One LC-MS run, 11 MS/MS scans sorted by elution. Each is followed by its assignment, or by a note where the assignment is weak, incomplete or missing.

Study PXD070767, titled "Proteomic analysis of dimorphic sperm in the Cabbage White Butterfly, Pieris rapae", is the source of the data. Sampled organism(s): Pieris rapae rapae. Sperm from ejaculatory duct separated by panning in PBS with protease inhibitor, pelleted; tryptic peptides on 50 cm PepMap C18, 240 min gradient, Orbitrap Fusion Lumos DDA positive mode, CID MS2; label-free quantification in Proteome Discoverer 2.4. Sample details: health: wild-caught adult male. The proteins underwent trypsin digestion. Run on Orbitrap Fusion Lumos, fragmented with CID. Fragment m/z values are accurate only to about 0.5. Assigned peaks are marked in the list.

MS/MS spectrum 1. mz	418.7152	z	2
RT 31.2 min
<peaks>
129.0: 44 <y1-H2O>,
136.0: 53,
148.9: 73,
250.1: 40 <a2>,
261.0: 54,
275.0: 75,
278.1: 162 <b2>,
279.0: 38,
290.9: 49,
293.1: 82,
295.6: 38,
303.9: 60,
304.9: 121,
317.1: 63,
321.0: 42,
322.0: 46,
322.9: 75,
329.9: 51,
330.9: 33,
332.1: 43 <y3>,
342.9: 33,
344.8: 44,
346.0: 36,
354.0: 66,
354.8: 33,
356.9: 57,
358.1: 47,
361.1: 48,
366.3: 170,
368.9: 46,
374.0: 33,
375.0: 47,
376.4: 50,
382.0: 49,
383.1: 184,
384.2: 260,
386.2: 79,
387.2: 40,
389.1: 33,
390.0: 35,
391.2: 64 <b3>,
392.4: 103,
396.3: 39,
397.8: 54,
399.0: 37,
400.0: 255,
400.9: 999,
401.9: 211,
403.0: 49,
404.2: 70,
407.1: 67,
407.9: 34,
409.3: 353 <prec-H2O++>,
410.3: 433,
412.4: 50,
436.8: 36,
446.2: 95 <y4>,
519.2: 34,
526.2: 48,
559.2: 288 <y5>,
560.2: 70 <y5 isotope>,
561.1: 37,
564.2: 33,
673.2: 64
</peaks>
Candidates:
1. YNLNANK 70%

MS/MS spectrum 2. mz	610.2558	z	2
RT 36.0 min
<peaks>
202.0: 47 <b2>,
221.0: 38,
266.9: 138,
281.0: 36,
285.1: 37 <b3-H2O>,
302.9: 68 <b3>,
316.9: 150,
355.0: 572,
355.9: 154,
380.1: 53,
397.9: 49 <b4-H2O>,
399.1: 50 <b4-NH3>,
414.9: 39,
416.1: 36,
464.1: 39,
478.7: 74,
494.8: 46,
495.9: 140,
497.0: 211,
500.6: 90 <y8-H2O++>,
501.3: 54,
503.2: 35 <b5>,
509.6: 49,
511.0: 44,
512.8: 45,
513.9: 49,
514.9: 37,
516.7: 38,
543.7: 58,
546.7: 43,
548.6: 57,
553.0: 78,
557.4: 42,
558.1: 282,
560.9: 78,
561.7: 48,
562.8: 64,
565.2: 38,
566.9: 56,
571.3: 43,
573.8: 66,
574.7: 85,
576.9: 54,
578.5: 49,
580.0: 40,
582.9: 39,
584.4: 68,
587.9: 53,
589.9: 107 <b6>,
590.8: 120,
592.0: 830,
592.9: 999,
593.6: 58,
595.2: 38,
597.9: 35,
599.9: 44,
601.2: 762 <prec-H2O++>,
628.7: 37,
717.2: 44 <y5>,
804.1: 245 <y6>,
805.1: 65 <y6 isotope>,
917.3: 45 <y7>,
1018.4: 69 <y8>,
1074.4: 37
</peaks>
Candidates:
1. SNTLSSC(cam)YC(cam)K 70%

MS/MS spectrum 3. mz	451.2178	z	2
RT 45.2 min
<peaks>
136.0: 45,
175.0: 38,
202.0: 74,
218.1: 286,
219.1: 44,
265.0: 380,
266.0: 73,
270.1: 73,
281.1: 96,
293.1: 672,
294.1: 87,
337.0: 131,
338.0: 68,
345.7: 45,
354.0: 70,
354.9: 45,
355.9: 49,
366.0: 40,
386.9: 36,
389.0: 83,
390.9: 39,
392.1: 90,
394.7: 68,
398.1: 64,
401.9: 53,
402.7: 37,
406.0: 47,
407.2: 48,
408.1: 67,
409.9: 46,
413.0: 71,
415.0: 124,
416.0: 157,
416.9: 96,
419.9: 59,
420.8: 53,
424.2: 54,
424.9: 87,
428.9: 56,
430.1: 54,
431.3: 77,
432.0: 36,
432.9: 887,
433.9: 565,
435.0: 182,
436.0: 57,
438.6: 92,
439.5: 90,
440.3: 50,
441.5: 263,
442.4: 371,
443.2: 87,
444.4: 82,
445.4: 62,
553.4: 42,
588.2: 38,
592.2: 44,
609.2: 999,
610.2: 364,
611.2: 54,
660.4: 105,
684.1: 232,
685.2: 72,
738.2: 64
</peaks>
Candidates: unassigned

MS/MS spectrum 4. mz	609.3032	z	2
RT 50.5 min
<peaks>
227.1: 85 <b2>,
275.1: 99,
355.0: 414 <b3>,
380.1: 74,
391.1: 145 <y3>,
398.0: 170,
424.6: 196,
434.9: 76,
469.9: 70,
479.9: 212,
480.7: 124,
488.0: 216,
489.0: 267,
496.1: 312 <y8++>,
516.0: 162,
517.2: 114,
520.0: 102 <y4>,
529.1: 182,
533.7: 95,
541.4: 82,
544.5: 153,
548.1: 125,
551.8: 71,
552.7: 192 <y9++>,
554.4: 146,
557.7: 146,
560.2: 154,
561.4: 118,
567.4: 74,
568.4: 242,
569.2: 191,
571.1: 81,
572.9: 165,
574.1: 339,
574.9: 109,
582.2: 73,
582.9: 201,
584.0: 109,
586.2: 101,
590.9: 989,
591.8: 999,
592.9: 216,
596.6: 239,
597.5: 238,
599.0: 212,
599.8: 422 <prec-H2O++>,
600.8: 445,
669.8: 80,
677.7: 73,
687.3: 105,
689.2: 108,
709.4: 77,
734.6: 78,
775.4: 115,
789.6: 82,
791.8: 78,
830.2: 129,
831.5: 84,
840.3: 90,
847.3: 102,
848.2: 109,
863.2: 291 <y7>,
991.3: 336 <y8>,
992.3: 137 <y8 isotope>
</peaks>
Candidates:
1. LIQDDLESER 60%

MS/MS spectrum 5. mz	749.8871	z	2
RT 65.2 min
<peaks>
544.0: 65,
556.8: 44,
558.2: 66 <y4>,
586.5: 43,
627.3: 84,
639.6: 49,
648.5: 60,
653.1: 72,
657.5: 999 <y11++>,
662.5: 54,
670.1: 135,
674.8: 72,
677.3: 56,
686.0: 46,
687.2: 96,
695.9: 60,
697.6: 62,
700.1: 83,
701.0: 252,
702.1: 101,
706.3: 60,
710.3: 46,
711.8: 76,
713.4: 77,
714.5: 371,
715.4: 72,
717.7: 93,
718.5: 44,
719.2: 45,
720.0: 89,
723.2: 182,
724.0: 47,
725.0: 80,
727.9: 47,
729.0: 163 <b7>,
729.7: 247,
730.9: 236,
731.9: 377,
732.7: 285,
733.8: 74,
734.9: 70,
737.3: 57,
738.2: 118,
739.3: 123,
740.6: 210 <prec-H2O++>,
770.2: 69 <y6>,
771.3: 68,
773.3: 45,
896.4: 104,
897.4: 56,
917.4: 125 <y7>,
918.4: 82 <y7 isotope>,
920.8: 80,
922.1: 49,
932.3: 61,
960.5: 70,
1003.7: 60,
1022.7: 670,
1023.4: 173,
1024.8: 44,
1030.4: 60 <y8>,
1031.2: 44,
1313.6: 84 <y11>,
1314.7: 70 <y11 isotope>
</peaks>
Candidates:
1. GQPGELFPDKPWK 90%

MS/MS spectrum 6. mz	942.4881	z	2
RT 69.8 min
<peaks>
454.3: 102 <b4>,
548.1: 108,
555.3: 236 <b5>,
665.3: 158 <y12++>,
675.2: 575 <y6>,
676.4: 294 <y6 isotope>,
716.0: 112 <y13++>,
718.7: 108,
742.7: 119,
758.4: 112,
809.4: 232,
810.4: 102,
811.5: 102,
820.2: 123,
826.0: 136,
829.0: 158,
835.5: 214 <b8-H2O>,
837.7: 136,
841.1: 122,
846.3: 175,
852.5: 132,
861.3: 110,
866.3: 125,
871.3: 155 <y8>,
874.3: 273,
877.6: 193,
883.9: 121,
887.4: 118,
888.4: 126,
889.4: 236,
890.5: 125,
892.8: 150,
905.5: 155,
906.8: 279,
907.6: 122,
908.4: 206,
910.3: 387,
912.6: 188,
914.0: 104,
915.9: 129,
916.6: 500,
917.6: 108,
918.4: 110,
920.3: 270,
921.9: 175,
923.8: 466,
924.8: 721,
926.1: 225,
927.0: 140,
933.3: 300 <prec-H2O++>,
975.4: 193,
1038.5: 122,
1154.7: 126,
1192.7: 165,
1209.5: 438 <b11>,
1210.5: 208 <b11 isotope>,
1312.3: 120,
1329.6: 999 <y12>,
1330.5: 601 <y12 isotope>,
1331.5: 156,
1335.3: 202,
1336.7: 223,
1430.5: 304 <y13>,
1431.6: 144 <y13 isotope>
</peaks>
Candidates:
1. IINITPSNC(cam)PVPVNMSK 90%

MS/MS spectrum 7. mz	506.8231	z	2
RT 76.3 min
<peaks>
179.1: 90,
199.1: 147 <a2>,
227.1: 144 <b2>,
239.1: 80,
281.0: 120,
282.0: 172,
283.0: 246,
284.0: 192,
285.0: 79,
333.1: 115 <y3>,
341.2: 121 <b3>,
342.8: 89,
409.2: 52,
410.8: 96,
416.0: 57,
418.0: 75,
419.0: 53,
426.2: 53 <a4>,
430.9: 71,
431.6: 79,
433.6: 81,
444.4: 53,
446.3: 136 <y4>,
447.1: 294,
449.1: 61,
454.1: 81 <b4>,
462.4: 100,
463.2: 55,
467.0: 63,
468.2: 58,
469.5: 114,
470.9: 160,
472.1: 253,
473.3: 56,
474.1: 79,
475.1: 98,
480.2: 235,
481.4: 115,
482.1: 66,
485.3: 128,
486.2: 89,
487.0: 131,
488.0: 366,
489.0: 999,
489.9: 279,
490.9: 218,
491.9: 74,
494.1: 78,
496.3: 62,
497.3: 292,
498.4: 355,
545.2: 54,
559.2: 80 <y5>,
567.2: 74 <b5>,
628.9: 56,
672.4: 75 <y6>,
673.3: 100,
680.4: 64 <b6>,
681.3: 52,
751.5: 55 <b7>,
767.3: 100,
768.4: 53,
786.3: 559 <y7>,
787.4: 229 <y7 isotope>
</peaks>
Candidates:
1. LINLLIADK 99%

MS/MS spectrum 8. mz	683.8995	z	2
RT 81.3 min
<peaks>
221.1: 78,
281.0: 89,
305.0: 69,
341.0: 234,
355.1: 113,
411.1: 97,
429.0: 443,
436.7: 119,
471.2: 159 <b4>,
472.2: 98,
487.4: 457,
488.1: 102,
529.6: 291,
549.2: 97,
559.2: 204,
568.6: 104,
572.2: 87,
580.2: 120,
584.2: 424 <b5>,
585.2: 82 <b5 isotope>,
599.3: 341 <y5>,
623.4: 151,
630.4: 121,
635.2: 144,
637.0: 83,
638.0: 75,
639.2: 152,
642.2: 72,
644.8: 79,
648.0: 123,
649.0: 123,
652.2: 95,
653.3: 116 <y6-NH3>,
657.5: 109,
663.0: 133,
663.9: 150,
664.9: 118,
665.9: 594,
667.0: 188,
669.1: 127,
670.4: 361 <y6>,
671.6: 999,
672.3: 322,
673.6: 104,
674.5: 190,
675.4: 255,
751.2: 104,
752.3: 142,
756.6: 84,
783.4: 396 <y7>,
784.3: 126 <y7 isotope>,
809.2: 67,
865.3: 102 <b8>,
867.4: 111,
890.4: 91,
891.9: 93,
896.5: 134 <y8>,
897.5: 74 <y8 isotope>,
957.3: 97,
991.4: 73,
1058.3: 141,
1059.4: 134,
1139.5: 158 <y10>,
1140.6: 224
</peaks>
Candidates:
1. NINEIIAPELLK 99%

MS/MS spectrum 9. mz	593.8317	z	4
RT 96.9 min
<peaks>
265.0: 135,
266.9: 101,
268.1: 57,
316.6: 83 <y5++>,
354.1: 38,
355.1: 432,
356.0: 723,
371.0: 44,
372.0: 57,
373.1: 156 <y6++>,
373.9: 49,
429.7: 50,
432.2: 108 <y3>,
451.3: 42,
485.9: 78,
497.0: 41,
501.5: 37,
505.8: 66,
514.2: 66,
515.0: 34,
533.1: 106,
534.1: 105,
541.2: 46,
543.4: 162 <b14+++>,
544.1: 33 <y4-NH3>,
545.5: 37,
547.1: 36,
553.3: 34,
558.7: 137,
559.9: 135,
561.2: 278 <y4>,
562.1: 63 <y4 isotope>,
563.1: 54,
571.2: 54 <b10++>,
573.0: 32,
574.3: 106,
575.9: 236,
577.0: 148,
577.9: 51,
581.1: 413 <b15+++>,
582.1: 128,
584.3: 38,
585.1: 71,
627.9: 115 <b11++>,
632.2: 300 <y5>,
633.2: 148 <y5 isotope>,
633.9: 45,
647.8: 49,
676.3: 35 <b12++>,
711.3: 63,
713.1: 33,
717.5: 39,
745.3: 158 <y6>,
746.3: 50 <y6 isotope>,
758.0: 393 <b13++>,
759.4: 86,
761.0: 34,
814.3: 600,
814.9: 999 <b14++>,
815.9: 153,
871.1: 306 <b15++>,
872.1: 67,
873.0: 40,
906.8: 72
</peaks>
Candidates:
1. KKVDVLSEELLPYIIAEQER 99%

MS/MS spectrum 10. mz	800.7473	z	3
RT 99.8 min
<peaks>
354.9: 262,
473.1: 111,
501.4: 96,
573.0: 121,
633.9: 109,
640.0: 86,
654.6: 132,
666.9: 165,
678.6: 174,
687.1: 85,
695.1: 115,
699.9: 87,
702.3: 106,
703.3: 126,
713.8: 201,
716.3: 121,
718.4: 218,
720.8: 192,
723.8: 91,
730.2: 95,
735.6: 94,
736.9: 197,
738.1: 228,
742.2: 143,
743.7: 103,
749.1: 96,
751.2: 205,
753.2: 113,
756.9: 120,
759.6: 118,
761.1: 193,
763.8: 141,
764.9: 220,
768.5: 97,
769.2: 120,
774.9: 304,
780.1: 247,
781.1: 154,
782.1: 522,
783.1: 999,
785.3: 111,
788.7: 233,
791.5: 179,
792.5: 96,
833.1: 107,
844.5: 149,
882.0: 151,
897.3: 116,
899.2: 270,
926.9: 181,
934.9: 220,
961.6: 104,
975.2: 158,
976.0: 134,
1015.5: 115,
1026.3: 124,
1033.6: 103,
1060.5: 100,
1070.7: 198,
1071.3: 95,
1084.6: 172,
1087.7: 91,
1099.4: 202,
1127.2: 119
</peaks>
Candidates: no reliable match

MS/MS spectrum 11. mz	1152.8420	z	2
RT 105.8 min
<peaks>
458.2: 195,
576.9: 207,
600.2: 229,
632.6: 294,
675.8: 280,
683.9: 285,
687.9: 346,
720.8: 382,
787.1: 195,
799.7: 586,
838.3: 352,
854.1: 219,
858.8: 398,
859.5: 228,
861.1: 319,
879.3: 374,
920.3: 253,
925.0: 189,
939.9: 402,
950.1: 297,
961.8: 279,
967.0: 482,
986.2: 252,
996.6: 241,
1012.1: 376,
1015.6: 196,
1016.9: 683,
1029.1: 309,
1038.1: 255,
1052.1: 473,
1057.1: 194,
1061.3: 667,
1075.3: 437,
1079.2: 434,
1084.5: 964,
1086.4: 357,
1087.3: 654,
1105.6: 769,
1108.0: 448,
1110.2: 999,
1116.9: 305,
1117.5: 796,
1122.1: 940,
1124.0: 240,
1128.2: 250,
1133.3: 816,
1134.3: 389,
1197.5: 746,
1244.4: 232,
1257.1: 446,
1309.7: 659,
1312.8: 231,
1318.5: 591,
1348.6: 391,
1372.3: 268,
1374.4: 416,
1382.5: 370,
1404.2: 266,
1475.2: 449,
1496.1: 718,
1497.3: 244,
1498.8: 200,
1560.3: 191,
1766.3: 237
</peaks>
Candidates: no reliable match